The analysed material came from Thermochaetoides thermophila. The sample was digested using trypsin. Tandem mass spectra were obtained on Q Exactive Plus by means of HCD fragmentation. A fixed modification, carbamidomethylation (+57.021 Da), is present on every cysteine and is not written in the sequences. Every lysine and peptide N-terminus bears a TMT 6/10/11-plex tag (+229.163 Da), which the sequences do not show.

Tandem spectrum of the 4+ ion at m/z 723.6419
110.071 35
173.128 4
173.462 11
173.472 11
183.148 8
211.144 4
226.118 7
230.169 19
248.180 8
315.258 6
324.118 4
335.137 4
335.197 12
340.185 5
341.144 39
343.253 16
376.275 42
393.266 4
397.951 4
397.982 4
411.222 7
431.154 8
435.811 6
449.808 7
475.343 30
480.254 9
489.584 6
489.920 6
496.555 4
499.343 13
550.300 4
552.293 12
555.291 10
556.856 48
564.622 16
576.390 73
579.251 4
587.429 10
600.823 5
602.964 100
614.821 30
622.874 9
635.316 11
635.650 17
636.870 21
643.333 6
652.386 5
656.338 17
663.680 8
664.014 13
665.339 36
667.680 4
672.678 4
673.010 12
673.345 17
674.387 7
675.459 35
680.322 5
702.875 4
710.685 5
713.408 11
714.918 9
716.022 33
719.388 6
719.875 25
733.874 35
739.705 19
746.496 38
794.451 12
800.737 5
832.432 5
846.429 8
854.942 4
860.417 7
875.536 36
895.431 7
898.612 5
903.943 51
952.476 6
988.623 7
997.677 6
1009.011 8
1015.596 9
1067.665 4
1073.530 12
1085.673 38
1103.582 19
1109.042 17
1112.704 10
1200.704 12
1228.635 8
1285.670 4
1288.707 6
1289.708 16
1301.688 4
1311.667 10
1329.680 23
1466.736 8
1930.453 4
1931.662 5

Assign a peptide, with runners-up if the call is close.
ARPDESTIETHPQDPIEAVTVK
Conf.: 99%

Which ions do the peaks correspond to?
110.071 → H immonium
183.148 → internal PI-28
211.144 → internal PI
226.118 → internal PQ
230.169 → cleaved tag
335.197 → b4^2
340.185 → internal PIE
341.144 → internal PQD
376.275 → y1
411.222 → internal PIEA
475.343 → y2
489.584 → b11^3
489.920 → b11^3 iso1
550.300 → b8^2
564.622 → b13^3
576.390 → y3
602.964 → b14^3
614.821 → b9^2
635.316 → b15^3
635.650 → b15^3 iso1
656.338 → b10-18^2
665.339 → b10^2
673.010 → b16^3
673.345 → b16^3 iso1
675.459 → y4
680.322 → internal PQDPIE
713.408 → y11^2
716.022 → b17^3
719.388 → precursor-17^4
733.874 → b11^2
739.705 → b18^3
746.496 → y5
846.429 → b13^2
875.536 → y6
895.431 → b14-17^2
903.943 → b14^2
952.476 → b15^2
988.623 → y7
1009.011 → b16^2
1067.665 → y8-18
1073.530 → b17^2
1085.673 → y8
1103.582 → y18-17^2
1109.042 → b18^2
1200.704 → y9
1228.635 → b9
1301.688 → a10
1311.667 → b10-18
1329.680 → b10
1466.736 → b11